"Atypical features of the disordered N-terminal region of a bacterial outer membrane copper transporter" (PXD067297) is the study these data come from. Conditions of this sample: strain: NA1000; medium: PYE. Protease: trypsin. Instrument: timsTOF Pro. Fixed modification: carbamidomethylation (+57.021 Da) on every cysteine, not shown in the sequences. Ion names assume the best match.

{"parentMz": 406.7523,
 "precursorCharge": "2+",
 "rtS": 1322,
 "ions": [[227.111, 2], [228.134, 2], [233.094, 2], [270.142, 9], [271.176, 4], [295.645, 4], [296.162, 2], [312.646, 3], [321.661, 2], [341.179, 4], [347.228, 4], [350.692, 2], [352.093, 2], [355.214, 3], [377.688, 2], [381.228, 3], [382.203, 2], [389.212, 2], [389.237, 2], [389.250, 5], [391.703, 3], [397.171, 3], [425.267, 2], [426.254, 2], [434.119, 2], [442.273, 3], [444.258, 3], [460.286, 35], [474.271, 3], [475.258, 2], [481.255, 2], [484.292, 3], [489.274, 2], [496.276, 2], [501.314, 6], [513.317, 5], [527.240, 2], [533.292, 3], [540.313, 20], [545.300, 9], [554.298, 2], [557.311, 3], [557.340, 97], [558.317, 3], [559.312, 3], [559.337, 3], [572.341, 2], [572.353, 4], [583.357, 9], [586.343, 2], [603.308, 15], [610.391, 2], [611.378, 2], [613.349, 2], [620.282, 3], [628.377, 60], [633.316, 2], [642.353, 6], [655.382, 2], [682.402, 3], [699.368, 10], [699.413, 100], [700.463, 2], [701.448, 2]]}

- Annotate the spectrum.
  y3 +TLR 389.250, y4 +A 460.286, y5 +P 557.340, y6 +A 628.377, y7 +A 699.413, y2-NH3 271.176, y4-H2O 442.273, y5-NH3 540.313, int(PAT) 270.142, int(APAT) 341.179

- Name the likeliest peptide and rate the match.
  IAAPATLR [near certain, 99%]

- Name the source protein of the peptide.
  Endoglucanase H (CCNA_02137, A0A0H3C9N9), residues 599 to 606.

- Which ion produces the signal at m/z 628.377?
  At m/z 628.377: y6, corresponding to the last 6 residues (APATLR), charge 1+.